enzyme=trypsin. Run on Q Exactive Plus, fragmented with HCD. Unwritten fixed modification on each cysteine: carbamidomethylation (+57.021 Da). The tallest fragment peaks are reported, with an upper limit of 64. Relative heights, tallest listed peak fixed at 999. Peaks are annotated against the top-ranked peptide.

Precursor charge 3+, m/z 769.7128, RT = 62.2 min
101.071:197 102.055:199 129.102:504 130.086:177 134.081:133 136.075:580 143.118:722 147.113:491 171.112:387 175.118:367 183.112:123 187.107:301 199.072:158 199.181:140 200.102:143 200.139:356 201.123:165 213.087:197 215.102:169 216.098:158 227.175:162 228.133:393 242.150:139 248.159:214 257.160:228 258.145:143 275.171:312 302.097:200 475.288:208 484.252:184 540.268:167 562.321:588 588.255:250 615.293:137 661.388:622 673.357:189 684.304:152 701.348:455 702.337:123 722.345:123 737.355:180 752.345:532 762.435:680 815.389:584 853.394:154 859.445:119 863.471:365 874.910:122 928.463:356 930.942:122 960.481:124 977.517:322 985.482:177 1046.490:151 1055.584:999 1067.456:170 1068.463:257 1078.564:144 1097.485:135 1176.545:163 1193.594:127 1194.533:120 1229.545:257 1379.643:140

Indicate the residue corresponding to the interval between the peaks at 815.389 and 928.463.
Observed difference: 113.074. Matching residue: leucine or isoleucine (L/I). Residue mass: 113.084.

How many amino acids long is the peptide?
21 residues long.

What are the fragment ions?
762.435 y7, 661.388 y6, 562.321 y5, 815.389 b7, 129.102 y1-H2O, 147.113 y1, 701.348 b6, 863.471 y8, 928.463 b8, 977.517 y9, 275.171 y2, 1229.545 b11, 588.255 b5, 257.160 y2-H2O, 475.288 y4, 302.097 int. GED, 102.055 Imm-E, 101.071 Imm-Q, 484.252 b9-H2O++, 985.482 b9, 130.086 y1-NH3, 1078.564 y10, 258.145 y2-NH3, 1379.643 y13, 615.293 b11++, 1193.594 y11, 960.481 y9-NH3

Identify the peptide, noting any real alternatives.
KDTDQINLGEDTNTTVSSIQK (99%)

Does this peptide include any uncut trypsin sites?
Count: 1. Location: after K1.

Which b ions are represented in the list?
b5, b6, b7, b8, b9 and b11.

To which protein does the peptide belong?
Uncharacterized protein (AXG93_2528s1720, A0A176WR87), residues 1704 to 1724 (shared; other genes: 1).